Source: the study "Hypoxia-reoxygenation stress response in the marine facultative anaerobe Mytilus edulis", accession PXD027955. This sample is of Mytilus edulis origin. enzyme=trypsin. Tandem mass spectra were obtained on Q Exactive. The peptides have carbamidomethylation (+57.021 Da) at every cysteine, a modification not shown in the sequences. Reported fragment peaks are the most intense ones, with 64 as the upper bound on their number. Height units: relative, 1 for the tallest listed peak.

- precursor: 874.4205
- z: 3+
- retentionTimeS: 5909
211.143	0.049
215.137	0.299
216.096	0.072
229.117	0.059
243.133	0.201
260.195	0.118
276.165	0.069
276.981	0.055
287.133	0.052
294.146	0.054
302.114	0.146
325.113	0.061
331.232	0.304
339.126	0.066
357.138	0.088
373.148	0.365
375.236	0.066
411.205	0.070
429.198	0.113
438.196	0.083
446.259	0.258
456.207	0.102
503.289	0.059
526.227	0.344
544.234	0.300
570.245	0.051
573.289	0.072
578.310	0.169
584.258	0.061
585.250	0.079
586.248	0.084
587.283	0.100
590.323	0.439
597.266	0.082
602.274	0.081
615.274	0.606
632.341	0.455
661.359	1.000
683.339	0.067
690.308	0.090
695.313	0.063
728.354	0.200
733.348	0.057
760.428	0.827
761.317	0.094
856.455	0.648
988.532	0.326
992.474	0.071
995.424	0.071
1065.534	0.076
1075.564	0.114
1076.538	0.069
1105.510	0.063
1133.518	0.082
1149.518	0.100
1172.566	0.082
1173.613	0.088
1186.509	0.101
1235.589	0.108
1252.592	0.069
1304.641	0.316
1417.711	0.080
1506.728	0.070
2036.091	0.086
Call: EGTSVEITDGSQIDNSDIVASQVTR, good
Molecular formula: C106H177N31O46
Precursor error: -2.6 ppm
Share of listed intensity explained: 37%
Bonds covered: 10 of 24
From protein: NCAM (MEDL_9544, A0A8S3QLI7)
Taxon: Mytilus edulis
Ions assigned:
661.359 → y6
760.428 → y7
590.323 → y5
988.532 → y9
1304.641 → y12
1075.564 → y10
456.207 → b5-H2O
1186.509 → b12-H2O
357.138 → b4-H2O
1172.566 → y11-NH3
1417.711 → y13
585.250 → b6-H2O
1065.534 → y20-H2O(2+)
573.289 → y5-NH3
276.165 → y2
375.236 → y3
503.289 → y4
287.133 → internal ASQ